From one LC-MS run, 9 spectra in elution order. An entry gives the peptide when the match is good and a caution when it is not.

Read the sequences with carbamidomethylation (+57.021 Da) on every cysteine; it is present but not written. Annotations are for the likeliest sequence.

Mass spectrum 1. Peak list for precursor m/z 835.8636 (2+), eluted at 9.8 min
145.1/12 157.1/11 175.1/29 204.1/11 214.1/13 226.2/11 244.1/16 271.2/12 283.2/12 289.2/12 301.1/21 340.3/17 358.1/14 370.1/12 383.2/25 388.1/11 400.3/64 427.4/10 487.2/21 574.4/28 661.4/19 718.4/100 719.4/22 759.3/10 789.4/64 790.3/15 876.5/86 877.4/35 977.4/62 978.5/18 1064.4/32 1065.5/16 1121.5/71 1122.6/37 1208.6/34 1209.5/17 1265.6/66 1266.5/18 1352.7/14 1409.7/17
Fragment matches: 157.1 = b2-18; 175.1 = b2 or y1; 244.1 = b3-18; 301.1 = b4-18; 383.2 = y4-17; 388.1 = b5-18; 400.3 = y4; 487.2 = y5; 574.4 = y6; 661.4 = y7; 718.4 = y8; 719.4 = y8 M+1; 789.4 = y9; 790.3 = y9 M+1; 876.5 = y10; 877.4 = y10 M+1; 977.4 = y11; 978.5 = y11 M+1; 1064.4 = y12; 1065.5 = y12 M+1; 1121.5 = y13; 1122.6 = y13 M+1; 1208.6 = y14; 1209.5 = y14 M+1; 1265.6 = y15; 1266.5 = y15 M+1; 1352.7 = y16; 1409.7 = y17
Best hit: SSSGSGSGSTSAGSSSPGAR, probability 99%

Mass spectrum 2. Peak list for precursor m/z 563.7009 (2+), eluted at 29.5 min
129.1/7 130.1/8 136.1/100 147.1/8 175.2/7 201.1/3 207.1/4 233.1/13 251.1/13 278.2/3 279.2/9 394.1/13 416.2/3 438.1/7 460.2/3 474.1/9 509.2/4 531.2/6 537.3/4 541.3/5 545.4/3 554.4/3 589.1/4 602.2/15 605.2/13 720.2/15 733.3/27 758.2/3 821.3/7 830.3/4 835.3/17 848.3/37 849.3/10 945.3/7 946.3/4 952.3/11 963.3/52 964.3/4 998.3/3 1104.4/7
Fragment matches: no assignments
Best hit: no peptide assigned

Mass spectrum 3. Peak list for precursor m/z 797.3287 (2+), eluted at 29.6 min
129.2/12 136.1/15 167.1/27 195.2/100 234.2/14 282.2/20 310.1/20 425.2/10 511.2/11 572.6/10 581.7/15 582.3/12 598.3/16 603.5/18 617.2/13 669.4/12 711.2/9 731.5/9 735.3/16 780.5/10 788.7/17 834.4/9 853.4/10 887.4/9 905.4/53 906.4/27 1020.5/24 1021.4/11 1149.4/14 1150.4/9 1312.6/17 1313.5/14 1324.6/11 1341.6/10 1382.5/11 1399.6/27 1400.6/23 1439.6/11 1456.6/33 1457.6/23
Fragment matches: 136.1 = Imm-Y; 167.1 = a2; 195.2 = b2; 282.2 = b3; 511.2 = y5; 598.3 = y6; 735.3 = y7; 834.4 = y8; 887.4 = y9-18; 905.4 = y9; 906.4 = y9 M+1; 1020.5 = y10; 1021.4 = y10 M+1; 1149.4 = y11; 1150.4 = y11 M+1; 1312.6 = y12; 1313.5 = y12 M+1; 1324.6 = b13; 1382.5 = y13-17; 1399.6 = y13; 1400.6 = y13 M+1; 1439.6 = y14-17; 1456.6 = y14; 1457.6 = y14 M+1
Best hit: HGSYEDAVHSGALND + a sodium ion in place of a proton (+21.982 Da) (site open), probability 90%

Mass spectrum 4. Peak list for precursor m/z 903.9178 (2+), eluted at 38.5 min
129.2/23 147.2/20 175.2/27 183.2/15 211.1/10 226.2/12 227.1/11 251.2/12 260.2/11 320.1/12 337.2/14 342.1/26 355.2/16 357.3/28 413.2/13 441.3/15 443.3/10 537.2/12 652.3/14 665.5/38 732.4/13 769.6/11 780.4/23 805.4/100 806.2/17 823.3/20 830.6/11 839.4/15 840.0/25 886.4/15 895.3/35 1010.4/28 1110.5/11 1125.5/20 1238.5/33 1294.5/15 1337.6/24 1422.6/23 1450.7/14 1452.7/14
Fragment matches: 129.2 = y1-18; 147.2 = y1; 226.2 = b2; 260.2 = y2; 337.2 = b3-18; 355.2 = b3; 357.3 = y3; 665.5 = b6-17; 780.4 = y8 or b7-17; 840.0 = y16^2; 895.3 = prec-18^2; 1010.4 = y10; 1125.5 = y11; 1238.5 = y12; 1337.6 = y13; 1422.6 = a14; 1450.7 = b14; 1452.7 = y14
Best hit: KPEDVLDDDDAGSAPLK with a sodium ion in place of a proton (+21.982 Da) (unlocalised), probability 90%

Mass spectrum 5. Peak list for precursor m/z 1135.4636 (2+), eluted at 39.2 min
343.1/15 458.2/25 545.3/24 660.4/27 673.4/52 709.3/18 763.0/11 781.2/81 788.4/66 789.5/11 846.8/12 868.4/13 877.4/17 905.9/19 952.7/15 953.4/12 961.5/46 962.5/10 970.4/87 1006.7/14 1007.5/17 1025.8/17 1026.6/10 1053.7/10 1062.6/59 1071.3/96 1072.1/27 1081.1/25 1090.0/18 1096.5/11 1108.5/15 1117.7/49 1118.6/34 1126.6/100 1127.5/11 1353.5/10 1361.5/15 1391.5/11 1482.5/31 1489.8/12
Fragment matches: 673.4 = y6; 781.2 = b6; 788.4 = y7; 789.5 = y7 M+1; 877.4 = b14^2; 970.4 = b16^2; 1007.5 = b8; 1062.6 = b18^2; 1071.3 = y18^2; 1108.5 = a9; 1126.6 = prec-18^2; 1482.5 = b12; 1489.8 = y13
Best hit: ECCHGDLLECADDRADLAK + a sodium ion in place of a proton (+21.982 Da) (site open), probability 90%

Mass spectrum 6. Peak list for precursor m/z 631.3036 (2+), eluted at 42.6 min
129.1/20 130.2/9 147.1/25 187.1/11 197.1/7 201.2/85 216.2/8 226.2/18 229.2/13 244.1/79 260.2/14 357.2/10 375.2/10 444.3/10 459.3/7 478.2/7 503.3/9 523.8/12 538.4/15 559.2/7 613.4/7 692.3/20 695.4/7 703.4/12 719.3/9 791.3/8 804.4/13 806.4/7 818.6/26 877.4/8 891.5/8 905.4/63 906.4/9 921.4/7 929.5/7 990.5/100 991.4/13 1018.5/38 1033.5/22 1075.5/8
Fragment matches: 129.1 = y1-18; 147.1 = y1; 187.1 = b2; 216.2 = a3; 226.2 = y2-18 or b3-18; 244.1 = y2 or b3; 357.2 = y3; 538.4 = y10^2; 692.3 = b7; 791.3 = b8; 806.4 = y7; 877.4 = a9; 905.4 = b9; 906.4 = b9 M+1; 921.4 = y8; 990.5 = a10; 1018.5 = y9 or b10; 1075.5 = y10
Best hit: GEGPDVDVNLPK plus a sodium ion in place of a proton (+21.982 Da), site not determined, probability 90%

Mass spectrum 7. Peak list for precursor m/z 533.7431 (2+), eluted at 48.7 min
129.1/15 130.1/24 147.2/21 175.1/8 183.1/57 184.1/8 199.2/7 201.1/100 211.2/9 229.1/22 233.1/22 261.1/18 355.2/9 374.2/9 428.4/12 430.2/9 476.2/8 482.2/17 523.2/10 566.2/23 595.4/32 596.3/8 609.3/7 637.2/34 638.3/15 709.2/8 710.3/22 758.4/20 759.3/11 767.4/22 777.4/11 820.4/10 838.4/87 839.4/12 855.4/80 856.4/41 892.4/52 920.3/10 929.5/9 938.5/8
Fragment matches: 129.1 = y1-18; 130.1 = y1-17; 147.2 = y1; 201.1 = a2; 211.2 = b2-18; 229.1 = b2; 430.2 = y3; 476.2 = y8^2; 566.2 = b5; 609.3 = a6; 637.2 = b6; 638.3 = y5; 767.4 = y6; 820.4 = y7-18; 838.4 = y7; 839.4 = y7 M+1; 920.3 = b8
Best hit: DLAEDAPWK with a sodium ion in place of a proton (+21.982 Da) (unlocalised), probability 90%

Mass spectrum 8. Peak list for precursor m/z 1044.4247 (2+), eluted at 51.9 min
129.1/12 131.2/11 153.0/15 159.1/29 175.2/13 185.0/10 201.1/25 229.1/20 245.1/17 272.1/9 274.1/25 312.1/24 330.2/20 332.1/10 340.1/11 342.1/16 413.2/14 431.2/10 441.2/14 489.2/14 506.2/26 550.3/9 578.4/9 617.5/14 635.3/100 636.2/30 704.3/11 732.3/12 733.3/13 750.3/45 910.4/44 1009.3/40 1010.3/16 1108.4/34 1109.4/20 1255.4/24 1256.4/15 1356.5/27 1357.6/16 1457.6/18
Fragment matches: 131.2 = a2; 159.1 = b2; 175.2 = y1; 272.1 = y2-17; 274.1 = b3; 489.2 = y4-17; 506.2 = y4; 635.3 = y5; 636.2 = y5 M+1; 704.3 = a7; 732.3 = b7; 733.3 = y6-17; 750.3 = y6; 910.4 = y7; 1009.3 = y8; 1010.3 = y8 M+1; 1108.4 = y9; 1109.4 = y9 M+1; 1255.4 = y10; 1256.4 = y10 M+1; 1356.5 = y11; 1357.6 = y11 M+1; 1457.6 = y12
Best hit: SADEPMTTFVVCN[Deamidated]ECGNR, probability 95%

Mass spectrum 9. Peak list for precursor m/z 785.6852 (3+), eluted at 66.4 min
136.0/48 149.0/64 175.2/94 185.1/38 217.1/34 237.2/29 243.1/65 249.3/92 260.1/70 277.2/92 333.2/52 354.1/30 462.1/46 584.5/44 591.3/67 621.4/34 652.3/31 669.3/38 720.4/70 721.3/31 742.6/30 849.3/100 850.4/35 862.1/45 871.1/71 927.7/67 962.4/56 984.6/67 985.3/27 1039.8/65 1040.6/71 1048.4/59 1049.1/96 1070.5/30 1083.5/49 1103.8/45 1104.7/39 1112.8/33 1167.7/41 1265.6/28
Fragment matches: no assignments
Best hit: unassigned

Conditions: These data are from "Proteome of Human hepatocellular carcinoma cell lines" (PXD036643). Derived from Homo sapiens. Cells lysed in T-PER with sonication, FASP trypsin digestion, high-pH reversed-phase tip fractionation into six fractions; nanoLC C18 80-min gradient on Orbitrap Fusion Lumos, DDA with HCD and ion-trap MS2. Conditions of this sample: run type: fraction series; strain: HCCLM3; material: cultured cells; health: hepatocellular carcinoma; medium: DMEM with 10% fetal bovine serum; extract: whole-cell lysate tryptic peptides, high-pH reversed-phase fractionated; fraction: 1. Digestion was done with trypsin. Tandem mass spectra were obtained by HCD. Expect fragment mass errors of up to 0.5 m/z.